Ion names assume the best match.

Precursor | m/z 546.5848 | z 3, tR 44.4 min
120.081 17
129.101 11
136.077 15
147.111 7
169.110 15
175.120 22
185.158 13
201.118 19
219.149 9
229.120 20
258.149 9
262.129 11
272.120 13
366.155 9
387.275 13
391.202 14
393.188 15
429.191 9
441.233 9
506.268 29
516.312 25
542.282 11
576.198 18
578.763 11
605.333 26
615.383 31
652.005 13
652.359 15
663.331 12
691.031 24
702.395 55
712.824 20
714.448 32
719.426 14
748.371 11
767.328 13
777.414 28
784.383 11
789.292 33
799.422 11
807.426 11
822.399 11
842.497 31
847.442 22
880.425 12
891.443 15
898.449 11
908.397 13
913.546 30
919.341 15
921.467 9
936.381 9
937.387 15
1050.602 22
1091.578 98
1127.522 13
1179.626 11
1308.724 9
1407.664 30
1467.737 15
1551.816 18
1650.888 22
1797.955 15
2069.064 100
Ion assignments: [(147.11, "y1"), (393.19, "y3"), (506.27, "y4"), (605.33, "y5"), (702.40, "y6"), (1127.52, "y9"), (712.82, "y11^2"), (789.29, "b6"), (936.38, "b7"), (919.34, "b7-NH3"), (120.08, "imm. F"), (136.08, "imm. Y")]
First choice: NVC(+57.02)HYDFPVLMDK
ID confidence: confident, 99%
Modified residues: carbamidomethylation on C3
Formula: C73H108N18O21S2
Monoisotopic mass: 1636.7378 Da
Share of listed intensity explained: 20%
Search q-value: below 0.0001
Neutral mass: 1636.733 Da
Order not shown by the fragments: N1-V2, C3-H4, Y5-D6, M11-D12

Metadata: The protein sample was treated with trypsin for digestion.